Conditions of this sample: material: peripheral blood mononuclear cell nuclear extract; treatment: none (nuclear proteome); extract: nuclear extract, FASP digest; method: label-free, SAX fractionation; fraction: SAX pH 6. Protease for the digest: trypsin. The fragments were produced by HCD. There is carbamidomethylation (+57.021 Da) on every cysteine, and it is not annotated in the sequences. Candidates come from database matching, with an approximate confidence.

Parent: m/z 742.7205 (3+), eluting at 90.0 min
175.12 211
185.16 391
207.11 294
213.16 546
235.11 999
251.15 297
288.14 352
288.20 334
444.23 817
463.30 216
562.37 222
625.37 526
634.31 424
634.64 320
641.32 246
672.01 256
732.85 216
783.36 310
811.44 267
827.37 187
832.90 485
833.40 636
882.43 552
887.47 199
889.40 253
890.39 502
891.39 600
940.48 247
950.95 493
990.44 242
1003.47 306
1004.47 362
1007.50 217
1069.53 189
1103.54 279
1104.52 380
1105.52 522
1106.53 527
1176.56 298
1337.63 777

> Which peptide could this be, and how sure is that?
VIIHVVAQCHEEGLESHLR (confident, 99%)

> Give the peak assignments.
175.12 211 y1+
185.16 391 a2+
207.11 294 none
213.16 546 b2+
235.11 999 none
251.15 297 none
288.14 352 none
288.20 334 y2+
444.23 817 none
463.30 216 b4+
562.37 222 b5+
625.37 526 none
634.31 424 y16+++
634.64 320 none
641.32 246 none
672.01 256 y17+++
732.85 216 none
783.36 310 y13++
811.44 267 y7+
827.37 187 none
832.90 485 y14++
833.40 636 y14++ isotope
882.43 552 y15++
887.47 199 none
889.40 253 none
890.39 502 none
891.39 600 none
940.48 247 y8+
950.95 493 y16++
990.44 242 none
1003.47 306 none
1004.47 362 none
1007.50 217 y17++
1069.53 189 y9+
1103.54 279 none
1104.52 380 none
1105.52 522 none
1106.53 527 none
1176.56 298 none
1337.63 777 none